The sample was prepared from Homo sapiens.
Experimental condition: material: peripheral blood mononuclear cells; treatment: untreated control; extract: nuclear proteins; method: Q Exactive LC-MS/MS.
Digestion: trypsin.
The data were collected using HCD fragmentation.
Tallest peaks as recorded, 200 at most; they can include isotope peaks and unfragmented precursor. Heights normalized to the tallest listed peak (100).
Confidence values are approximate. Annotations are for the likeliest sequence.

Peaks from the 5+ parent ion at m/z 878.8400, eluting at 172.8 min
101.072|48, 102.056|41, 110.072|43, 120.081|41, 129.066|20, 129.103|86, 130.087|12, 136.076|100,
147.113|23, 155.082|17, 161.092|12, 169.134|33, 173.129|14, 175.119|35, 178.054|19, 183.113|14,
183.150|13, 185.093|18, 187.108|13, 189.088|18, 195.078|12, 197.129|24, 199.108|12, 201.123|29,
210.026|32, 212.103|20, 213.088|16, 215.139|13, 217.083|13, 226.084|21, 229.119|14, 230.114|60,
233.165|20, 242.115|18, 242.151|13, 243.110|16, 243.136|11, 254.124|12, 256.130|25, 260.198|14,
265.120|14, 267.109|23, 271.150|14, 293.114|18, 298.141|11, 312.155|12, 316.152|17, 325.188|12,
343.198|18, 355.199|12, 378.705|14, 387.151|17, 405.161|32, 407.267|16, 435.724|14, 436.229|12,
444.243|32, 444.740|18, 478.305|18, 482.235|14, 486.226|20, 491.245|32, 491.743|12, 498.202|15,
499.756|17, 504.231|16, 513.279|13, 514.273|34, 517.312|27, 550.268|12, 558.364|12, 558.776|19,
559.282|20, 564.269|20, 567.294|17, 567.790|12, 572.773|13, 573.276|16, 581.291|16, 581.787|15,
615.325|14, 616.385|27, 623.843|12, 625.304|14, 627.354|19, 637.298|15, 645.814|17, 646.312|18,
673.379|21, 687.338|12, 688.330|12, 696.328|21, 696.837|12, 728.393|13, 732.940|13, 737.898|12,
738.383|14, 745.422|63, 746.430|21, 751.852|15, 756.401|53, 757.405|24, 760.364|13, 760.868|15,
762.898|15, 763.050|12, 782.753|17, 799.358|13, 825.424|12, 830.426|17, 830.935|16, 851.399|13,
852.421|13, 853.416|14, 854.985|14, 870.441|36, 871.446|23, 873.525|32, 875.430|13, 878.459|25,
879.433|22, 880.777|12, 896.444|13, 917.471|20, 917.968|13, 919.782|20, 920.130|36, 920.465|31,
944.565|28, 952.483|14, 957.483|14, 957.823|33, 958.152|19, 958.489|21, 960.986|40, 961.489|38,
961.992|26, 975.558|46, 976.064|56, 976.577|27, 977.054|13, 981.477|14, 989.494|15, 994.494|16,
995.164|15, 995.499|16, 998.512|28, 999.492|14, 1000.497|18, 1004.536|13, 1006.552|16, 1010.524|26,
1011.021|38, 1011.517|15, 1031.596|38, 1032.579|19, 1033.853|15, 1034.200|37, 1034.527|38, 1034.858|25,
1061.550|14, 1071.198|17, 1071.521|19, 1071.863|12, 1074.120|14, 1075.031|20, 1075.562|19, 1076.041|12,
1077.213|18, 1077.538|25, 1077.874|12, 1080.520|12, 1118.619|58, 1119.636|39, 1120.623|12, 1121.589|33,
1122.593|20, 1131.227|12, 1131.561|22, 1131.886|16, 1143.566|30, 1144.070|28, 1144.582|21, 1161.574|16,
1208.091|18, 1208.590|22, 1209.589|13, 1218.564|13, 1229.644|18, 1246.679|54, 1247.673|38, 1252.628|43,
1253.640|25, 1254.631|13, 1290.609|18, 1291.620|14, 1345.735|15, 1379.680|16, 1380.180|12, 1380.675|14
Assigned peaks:
y1	175.119
y4	517.312
y5	616.385
y6	745.422
y7	873.525
y8	944.565
y9	1031.596
y10	1118.619
y11	1246.679
y11^2	623.843
y12	1345.735
y12^2	673.379
y13^2	737.898
y15^2	830.426
y17^2	917.471
y18^2	960.986
y19^2	1010.524
y20^2	1075.031
y21^2	1143.566
y22^2	1208.091
y25^3	919.782
y26^3	957.483
y28^3	1033.853
y30^3	1131.227
b2	271.150
b4	514.273
b5	627.354
b6	756.401
b6^2	378.705
b7	870.441
b7^2	435.724
b8	998.512
b8^2	499.756
b9	1161.574
b9^2	581.291
b10	1290.609
b10^2	645.814
b11^2	696.328
b12^2	760.364
y6-NH3	728.393
y11-NH3	1229.644
y11-NH3^2	615.325
y18-NH3^2	952.483
b2-NH3	254.124
b6-H2O	738.383
b7-H2O	852.421
b7-NH3	853.416
b8-NH3	981.477
b8-NH3^2	491.245
b9-NH3^2	572.773
b10-NH3^2	637.298
b11-H2O^2	687.338
b12-NH3^2	751.852
int(VT-CO)	173.129
int(VT-H2O)	183.113
int(VS)	187.108
int(IT-H2O)	197.129
int(VT)	201.123
int(TQ-H2O)	212.103
int(IT)	215.139
int(DI)	229.119
int(TQ)	230.114
int(QI)	242.151
int(NQ)	243.110
int(IE)	243.136
int(YE-CO)	265.120
int(EH)	267.109
int(YE)	293.114
int(EVS-H2O)	298.141
int(EVS)	316.152
int(TQI-H2O)	325.188
int(TQI)	343.198
int(TQIT)	444.243
imm Q	101.072
imm E	102.056
imm H	110.072
imm Y	136.076
b7^2 iso1	436.229
b8-NH3^2 iso1	491.743
b9-NH3^2 iso1	573.276
b10^2 iso1	646.312
y6 iso1	746.430
b6 iso1	757.405
b12^2 iso1	760.868
y15^2 iso1	830.935
b7 iso1	871.446
y17^2 iso1	917.968
y26^3 iso1	957.823
y26^3 iso2	958.152
y26^3 iso3	958.489
y18^2 iso1	961.489
y18^2 iso2	961.992
y19^2 iso1	1011.021
y19^2 iso2	1011.517
y30^3 iso1	1131.561
y30^3 iso2	1131.886
y21^2 iso1	1144.070
y22^2 iso1	1208.590
y11 iso1	1247.673
b10 iso1	1291.620
Proposed sequence: NRKDIENQYETQITQIEHEVSSSGQEVQSSAKEVTQLR isolated at M+1, probability 85%; anything else, probability 15%
Mods: none; Calculated monoisotopic mass: 4388.1480 Da; Explained intensity: 54%; Source protein: Keratin, type I cytoskeletal 9 (KRT9, P35527); Neutral mass: 4389.164 Da (M+1 peak)